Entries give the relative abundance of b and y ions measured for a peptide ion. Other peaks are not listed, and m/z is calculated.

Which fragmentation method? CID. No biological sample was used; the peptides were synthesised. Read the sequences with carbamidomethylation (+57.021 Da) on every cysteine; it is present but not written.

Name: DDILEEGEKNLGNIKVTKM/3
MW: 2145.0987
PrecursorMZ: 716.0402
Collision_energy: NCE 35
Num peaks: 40
231.061 2 b2
278.153 2 y2
344.145 17 b3
360.228 1 y6^2
379.201 4 y3
417.249 1 y7^2
445.760 3 y8^2
457.229 9 b4
478.269 5 y4
502.302 2 y9^2
559.324 4 y10^2
572.262 4 b10^2
586.272 6 b5
606.364 14 y5
623.371 12 y11^2
628.804 4 b11^2
657.315 2 b12^2
687.892 3 y12^2
716.403 1 y13^2
719.448 2 y6
770.878 19 b14^2
772.336 21 b7
780.924 38 y14^2
833.491 5 y7
834.926 3 b15^2
845.446 75 y15^2
884.460 18 b16^2
890.513 18 y8
901.988 100 y16^2
934.984 9 b17^2
958.530 12 y17^2
999.031 56 b18^2
1003.597 3 y9
1029.474 3 b9
1117.640 3 y10
1143.516 8 b10
1256.600 2 b11
1313.622 1 b12
1427.665 1 b13
1540.749 1 b14

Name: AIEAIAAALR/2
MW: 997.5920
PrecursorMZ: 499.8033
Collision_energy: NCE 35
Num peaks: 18
175.119 18 y1
185.128 39 b2
288.203 47 y2
307.703 3 y6^2
314.171 23 b3
343.221 3 y7^2
359.240 64 y3
385.208 98 b4
407.743 35 y8^2
430.277 100 y4
464.285 18 y9^2
569.329 68 b6
614.398 52 y6
640.366 53 b7
685.436 36 y7
711.404 47 b8
814.478 77 y8
824.488 30 b9

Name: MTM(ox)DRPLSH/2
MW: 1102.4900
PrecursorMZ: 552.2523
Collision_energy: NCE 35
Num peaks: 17
156.077 14 y1
243.109 24 y2
362.690 5 y6^2
380.131 5 b3
431.202 38 b7^2
436.208 29 y7^2
453.246 52 y4
474.717 24 b8^2
486.732 52 y8^2
495.158 29 b4
609.347 48 y5
651.259 14 b5
724.374 38 y6
861.396 48 b7
871.409 14 y7
948.428 100 b8
972.457 10 y8

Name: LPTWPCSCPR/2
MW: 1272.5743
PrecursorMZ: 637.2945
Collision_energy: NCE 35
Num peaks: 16
211.144 1 b2
272.172 2 y2
312.192 5 b3
388.663 12 y6^2
481.702 7 y7^2
498.271 14 b4
519.234 2 y4
532.226 2 y8^2
580.752 43 y9^2
595.324 4 b5
679.265 4 y5
755.354 2 b6
776.318 100 y6
842.387 2 b7
962.397 13 y7
1063.445 13 y8

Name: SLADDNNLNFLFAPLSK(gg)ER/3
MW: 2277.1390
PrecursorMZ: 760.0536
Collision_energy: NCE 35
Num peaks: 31
272.160 4 b3
304.162 2 y2
387.187 4 b4
457.756 22 y7^2
502.214 4 b5
531.291 13 y8^2
546.299 9 y3
587.833 4 y9^2
616.257 2 b6
633.331 19 y4
661.367 8 y10^2
718.388 32 y11^2
730.300 2 b7
746.416 7 y5
774.930 5 y12^2
831.952 13 y13^2
843.468 100 y6
888.973 23 y14^2
914.505 27 y7
946.487 16 y15^2
957.427 5 b9
988.000 1 b17^2
1004.000 26 y16^2
1039.519 58 y17^2
1061.574 24 y8
1104.496 13 b10
1174.658 5 y9
1217.580 11 b11
1321.726 1 y10
1364.648 2 b12
1435.769 6 y11

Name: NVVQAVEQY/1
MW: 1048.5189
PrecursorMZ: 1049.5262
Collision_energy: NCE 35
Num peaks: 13
310.140 2 y2
313.187 3 b3
439.182 2 y3
441.246 4 b4
512.283 34 b5
538.251 5 y4
609.288 11 y5
611.351 77 b6
737.346 31 y6
740.394 71 b7
836.415 18 y7
868.452 100 b8
935.483 2 y8

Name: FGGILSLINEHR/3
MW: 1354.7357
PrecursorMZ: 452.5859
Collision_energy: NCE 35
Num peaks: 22
156.593 2 y2^2
175.119 4 y1
205.097 17 b2
262.119 9 b3
278.135 3 y4^2
312.178 5 y2
334.677 7 y5^2
375.203 10 b4
391.219 8 y6^2
434.735 21 y7^2
441.220 10 y3
488.287 5 b5
491.277 62 y8^2
547.819 16 y9^2
555.263 21 y4
576.330 97 y10^2
591.319 2 b11^2
604.841 100 y11^2
668.347 8 y5
688.403 6 b7
781.432 2 y6
868.464 3 y7

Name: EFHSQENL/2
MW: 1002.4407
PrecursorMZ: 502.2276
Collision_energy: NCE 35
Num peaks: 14
246.145 43 y2
277.118 2 b2
364.172 4 y6^2
375.187 11 y3
379.659 4 b6^2
414.177 26 b3
436.680 100 b7^2
437.706 76 y7^2
590.278 9 y5
629.268 28 b5
727.337 7 y6
758.310 69 b6
872.353 54 b7
874.405 19 y7

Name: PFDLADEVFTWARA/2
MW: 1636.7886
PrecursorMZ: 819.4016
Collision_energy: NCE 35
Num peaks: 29
245.128 1 b2
246.156 1 y2
317.193 9 y3
360.155 11 b3
473.239 5 b4
490.253 1 y8^2
503.272 22 y4
544.277 6 b5
547.767 4 y9^2
583.285 7 y10^2
604.320 13 y5
639.828 5 y11^2
659.304 20 b6
697.341 4 y12^2
751.389 34 y6
770.875 7 y13^2
774.878 100 b13^2
788.346 43 b7
850.457 20 y7
887.415 11 b8
979.500 12 y8
1034.483 7 b9
1094.526 21 y9
1135.531 13 b10
1165.564 18 y10
1278.648 5 y11
1321.610 11 b11
1392.647 5 b12
1393.675 7 y12